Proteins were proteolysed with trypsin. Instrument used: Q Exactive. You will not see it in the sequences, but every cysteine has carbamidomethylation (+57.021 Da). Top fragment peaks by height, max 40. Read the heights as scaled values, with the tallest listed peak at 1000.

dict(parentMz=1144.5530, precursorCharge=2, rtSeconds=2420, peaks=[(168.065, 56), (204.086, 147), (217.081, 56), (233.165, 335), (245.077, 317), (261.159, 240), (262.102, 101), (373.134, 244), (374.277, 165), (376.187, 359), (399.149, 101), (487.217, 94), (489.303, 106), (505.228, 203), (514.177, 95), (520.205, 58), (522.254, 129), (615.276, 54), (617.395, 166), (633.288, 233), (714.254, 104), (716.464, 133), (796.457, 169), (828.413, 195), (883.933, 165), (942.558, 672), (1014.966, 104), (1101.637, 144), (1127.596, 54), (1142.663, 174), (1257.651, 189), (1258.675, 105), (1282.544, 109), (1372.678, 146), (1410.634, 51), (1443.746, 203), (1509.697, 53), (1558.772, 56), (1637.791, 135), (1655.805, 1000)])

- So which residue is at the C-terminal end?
  Lysine, i.e. K.

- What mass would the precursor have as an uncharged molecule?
  From (m/z − 1.00728) × 2 we get 2287.091 Da.

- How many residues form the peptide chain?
  Residues: 20.

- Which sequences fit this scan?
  {"FLDEQPDADDAEPEVKDKVK": 0.99}

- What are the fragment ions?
  y15 1655.805, y8 942.558, b3 376.187, a2 233.165, internal DE 245.077, internal DEQ 373.134, b2 261.159, b5 633.288, b4 505.228, y13 1443.746, y15^2 828.413, y11 1257.651, y10 1142.663, y5 617.395, y16-NH3^2 883.933, y3 374.277, y12 1372.678, y15-H2O 1637.791, y6 716.464, y4 489.303, internal PDAD 399.149, internal PDADD 514.177, b4-H2O 487.217, y14 1558.772, internal DE-CO 217.081, b5-H2O 615.276